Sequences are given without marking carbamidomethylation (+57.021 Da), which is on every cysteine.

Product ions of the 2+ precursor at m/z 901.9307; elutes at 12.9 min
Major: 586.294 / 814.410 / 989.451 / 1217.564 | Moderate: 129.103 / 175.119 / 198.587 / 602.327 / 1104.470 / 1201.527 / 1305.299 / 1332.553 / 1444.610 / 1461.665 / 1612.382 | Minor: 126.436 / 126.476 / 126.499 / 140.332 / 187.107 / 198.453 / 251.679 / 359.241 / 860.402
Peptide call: GKREDLDEEEGGELAR - high
Elemental formula: C72H119N23O31; Calculated monoisotopic mass: 1801.8442 Da; Error: +1.4 ppm; Intensity explained: 76%; Cleavages seen: 7 of 15; Observed mass: 1801.847 Da; Residues the ladder does not order: G1-D5, G11-E13, L14-A15
Identified fragments:
m/z 175.119: y1
m/z 359.241: y3
m/z 586.294: b5
m/z 602.327: y6
m/z 814.410: b7
m/z 860.402: y8
m/z 989.451: y9
m/z 1104.470: y10
m/z 1201.527: b10
m/z 1217.564: y11
m/z 1444.610: b13

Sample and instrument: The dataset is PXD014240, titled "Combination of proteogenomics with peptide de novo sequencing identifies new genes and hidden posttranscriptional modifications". Species of origin: Sordaria macrospora. Experimental condition: strain: R19027 (wild type); genotype: wild type; genome: PRJNA391581; material: mycelium; time: 7 days; medium: BMM liquid medium; method: trypsin digestion, pH 8. Digestion protease: trypsin.